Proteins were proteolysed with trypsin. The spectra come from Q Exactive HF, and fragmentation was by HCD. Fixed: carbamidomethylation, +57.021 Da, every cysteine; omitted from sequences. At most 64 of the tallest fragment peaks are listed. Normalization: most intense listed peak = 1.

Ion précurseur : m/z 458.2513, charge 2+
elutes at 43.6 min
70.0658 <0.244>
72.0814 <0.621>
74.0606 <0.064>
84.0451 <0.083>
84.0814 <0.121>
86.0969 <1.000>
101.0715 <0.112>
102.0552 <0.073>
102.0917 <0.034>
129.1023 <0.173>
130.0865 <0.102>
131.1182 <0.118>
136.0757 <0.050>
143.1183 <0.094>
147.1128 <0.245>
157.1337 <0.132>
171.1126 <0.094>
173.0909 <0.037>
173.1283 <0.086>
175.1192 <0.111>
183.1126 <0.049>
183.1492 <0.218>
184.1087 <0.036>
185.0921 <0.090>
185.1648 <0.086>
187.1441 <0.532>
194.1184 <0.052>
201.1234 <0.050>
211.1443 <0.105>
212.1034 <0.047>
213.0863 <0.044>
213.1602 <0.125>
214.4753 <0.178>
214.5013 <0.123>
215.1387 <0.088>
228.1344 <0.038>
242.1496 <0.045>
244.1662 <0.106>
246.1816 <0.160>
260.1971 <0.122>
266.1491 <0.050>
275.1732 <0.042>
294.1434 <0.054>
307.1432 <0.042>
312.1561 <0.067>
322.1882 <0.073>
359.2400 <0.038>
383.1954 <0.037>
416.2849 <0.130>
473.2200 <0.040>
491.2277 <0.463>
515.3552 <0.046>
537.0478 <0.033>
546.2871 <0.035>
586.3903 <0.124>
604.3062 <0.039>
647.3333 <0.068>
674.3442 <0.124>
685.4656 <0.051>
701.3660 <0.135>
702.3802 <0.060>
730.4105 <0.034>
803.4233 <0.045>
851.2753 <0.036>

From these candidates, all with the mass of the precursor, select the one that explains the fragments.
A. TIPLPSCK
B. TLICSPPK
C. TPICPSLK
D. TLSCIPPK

Option A, TIPLPSCK. A count of matched b and y ions gives 6 for A, 4 for B, 3 for C and 4 for D.

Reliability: almost certain
Interpreted peaks: 147.1128: y1, 307.1432: y2, 491.2277: y4, 604.3062: y5, 701.3660: y6, 215.1387: b2, 129.1023: y1-H2O, 130.0865: y1-NH3, 473.2200: y4-H2O, 294.1434: y5-NH3^2, 74.0606: a1, 187.1441: a2, 70.0658: immonium P, 84.0814: immonium K-NH3, 86.0969: immonium L/I